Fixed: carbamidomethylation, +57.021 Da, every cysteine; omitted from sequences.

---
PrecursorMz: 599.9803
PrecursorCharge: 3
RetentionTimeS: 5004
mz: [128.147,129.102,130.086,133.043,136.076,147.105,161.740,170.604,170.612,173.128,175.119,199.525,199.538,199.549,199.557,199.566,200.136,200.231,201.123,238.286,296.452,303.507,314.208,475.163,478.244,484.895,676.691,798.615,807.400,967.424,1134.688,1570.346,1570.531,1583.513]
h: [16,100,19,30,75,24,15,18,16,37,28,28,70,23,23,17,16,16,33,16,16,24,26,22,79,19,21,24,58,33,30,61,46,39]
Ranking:
- SLLLQYLCSEIMATR 0.90
Modifications: only the fixed ones | Error: +1.4 ppm | Share of listed intensity explained: 36% | Backbone bonds with an ion: 6 of 14 | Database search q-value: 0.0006 | Observed mass: 1796.919 Da
Ions assigned: 133.043 imm C(cam), 136.076 imm Y, 173.128 a2, 175.119 y1, 201.123 b2, 314.208 b3, 478.244 y4, 807.400 y7, 967.424 y8

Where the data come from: Biological source: Schistosoma mansoni. Recorded for this sample: material: esophageal fragment; time: adult, 45 days after mouse infection. Proteins were subjected to digestion with trypsin.